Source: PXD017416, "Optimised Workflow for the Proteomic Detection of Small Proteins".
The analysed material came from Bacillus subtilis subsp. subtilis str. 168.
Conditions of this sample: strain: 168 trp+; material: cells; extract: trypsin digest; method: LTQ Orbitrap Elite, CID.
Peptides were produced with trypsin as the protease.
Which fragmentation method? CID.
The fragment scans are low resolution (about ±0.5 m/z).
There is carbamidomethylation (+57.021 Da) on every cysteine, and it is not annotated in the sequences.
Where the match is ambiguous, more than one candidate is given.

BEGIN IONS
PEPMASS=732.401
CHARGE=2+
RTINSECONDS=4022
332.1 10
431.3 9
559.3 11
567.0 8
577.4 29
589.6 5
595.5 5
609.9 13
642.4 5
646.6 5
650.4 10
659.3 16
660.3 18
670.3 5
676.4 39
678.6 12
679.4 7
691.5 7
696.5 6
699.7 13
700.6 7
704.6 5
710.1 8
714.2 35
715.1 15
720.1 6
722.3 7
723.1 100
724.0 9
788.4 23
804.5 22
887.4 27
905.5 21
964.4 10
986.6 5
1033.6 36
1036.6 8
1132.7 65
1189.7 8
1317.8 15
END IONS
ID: GLHVAVVGATGAVGQQ [high]
Monoisotopic mass: 1462.7892 Da
Share of listed intensity explained: 69%
Bond coverage: 9 of 15
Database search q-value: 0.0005
Protein: Aspartate-semialdehyde dehydrogenase (asd, Q04797)
Protein positions: 4-19
Species: Bacillus subtilis
Stretches of unproven order: G1-A5, G8-A9, G11-A12
Assignments:
723.1	parent-H2O++
1132.7	b13
676.4	b7
1033.6	b12
577.4	b6
887.4	y10
788.4	y9
804.5	b9
905.5	b10
660.3	y7
1317.8	b15
559.3	y6 or b6-H2O
332.1	y3
431.3	y4
1189.7	b14
567.0	b13++
595.5	b14++
642.4	y7-H2O
986.6	y11